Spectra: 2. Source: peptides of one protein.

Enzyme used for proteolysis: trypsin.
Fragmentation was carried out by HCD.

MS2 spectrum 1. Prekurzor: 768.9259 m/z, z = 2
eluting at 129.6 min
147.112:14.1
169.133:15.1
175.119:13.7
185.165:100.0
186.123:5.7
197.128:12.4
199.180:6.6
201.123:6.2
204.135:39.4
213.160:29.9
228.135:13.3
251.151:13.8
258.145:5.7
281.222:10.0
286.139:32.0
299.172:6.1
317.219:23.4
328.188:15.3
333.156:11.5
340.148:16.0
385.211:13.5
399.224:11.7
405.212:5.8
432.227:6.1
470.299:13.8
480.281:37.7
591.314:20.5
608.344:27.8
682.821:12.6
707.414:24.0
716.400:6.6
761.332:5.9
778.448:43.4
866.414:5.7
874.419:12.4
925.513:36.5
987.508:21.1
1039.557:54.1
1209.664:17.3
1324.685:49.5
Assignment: LVDGLNFAVQYLGK
Chance of being right: 99%
Alternatives: none
What each peak is:
- 147.112: y1
- 204.135: y2
- 317.219: y3
- 480.281: y4
- 608.344: y5
- 707.414: y6
- 778.448: y7
- 925.513: y8
- 1039.557: y9
- 1209.664: y11
- 1324.685: y12
- 213.160: b2
- 328.188: b3
- 385.211: b4
- 186.123: y2-18
- 591.314: y5-17
- 185.165: a2
- 228.135: int LN
- 286.139: int DGL
- 299.172: int AVQ
- 333.156: int NFA
- 405.212: int QYL
- 432.227: int GLNF

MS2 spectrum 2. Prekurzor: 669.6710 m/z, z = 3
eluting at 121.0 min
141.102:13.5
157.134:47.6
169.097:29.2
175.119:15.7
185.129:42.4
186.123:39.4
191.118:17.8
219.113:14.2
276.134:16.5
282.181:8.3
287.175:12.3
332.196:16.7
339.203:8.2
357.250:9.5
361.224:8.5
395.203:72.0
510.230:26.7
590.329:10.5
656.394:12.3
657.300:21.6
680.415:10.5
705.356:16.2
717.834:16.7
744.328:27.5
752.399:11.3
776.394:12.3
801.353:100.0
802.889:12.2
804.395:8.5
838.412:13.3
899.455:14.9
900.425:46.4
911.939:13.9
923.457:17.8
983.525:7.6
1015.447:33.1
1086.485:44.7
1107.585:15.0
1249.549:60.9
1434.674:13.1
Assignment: LAFAGLK(cam)YADVGSFDYGR
Chance of being right: 90%
Alternatives: none
What each peak is:
- 175.119: y1
- 395.203: y3
- 510.230: y4
- 657.300: y5
- 744.328: y6
- 801.353: y7
- 900.425: y8
- 1015.447: y9
- 1086.485: y10
- 1249.549: y11
- 1434.674: y12
- 717.834: y12^2
- 802.889: y14^2
- 838.412: y15^2
- 911.939: y16^2
- 185.129: b2
- 332.196: b3
- 1107.585: b10
- 157.134: a2
- 191.118: int AF-28
- 219.113: int AF
- 276.134: int FAG

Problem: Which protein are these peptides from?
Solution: Outer membrane porin F (ompF, P02931, Escherichia coli).

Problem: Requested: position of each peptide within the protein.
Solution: LAFAGLKYADVGSFDYGR (105-122), LVDGLNFAVQYLGK (169-182).

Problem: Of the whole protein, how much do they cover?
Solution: Sequence coverage: 32/362 residues, 9%.